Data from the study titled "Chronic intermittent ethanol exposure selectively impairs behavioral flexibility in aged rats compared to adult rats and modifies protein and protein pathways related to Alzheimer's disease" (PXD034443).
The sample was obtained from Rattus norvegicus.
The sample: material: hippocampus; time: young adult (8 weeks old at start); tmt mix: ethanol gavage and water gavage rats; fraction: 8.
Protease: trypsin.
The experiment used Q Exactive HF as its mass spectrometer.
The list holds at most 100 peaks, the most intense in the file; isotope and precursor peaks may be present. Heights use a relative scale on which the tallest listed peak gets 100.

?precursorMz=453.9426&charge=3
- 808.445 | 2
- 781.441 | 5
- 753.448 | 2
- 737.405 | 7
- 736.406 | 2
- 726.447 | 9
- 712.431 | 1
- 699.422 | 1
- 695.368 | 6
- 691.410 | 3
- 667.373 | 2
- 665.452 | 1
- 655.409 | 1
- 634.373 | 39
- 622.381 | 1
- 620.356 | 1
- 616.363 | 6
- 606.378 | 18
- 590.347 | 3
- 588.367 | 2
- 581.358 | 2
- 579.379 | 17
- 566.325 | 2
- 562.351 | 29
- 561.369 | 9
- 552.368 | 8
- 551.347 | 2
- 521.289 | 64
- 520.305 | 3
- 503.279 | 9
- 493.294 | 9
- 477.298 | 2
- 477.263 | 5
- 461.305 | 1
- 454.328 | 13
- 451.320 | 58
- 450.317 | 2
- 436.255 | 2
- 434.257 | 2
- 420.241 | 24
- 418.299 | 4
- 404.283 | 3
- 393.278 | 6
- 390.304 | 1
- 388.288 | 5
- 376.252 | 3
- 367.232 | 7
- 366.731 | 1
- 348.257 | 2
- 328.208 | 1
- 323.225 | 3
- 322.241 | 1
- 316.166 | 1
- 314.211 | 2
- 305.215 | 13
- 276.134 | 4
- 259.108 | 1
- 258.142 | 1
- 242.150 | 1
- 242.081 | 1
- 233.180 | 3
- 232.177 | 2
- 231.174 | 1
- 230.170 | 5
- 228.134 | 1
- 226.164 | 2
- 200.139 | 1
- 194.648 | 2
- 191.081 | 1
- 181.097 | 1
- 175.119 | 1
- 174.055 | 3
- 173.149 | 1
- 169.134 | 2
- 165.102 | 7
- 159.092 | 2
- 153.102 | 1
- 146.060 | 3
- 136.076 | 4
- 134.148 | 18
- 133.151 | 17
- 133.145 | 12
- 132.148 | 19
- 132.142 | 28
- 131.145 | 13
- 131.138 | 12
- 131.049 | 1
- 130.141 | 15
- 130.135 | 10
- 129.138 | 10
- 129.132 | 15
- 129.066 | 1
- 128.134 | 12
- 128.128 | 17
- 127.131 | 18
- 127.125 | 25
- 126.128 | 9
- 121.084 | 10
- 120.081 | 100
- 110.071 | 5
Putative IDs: {"[TMTpro]-LSEAGFK[TMTpro]": "70%", "something unlisted": "30%"}
Precursor neutral mass: 1358.806 Da
Peak annotations: imm F at 120.081 | imm F iso1 at 121.084 | reporter ion at 126.128 | reporter ion at 127.125 | reporter ion at 127.131 | reporter ion at 128.128 | reporter ion at 128.134 | internal-AG at 129.066 | reporter ion at 129.132 | reporter ion at 129.138 | reporter ion at 130.135 | reporter ion at 130.141 | reporter ion at 131.138 | reporter ion at 131.145 | reporter ion at 132.142 | reporter ion at 132.148 | reporter ion at 133.145 | reporter ion at 133.151 | reporter ion at 134.148 | y1(2+) at 226.164 | internal-AGF at 276.134 | cleaved tag at 305.215 | y3(2+) at 328.208 | a1 at 390.304 | b1 at 418.299 | y1 at 451.320 | y2-NH3 at 581.358 | a3 at 606.378 | b3-H2O at 616.363 | b3 at 634.373 | y3 at 655.409 | y4 at 726.447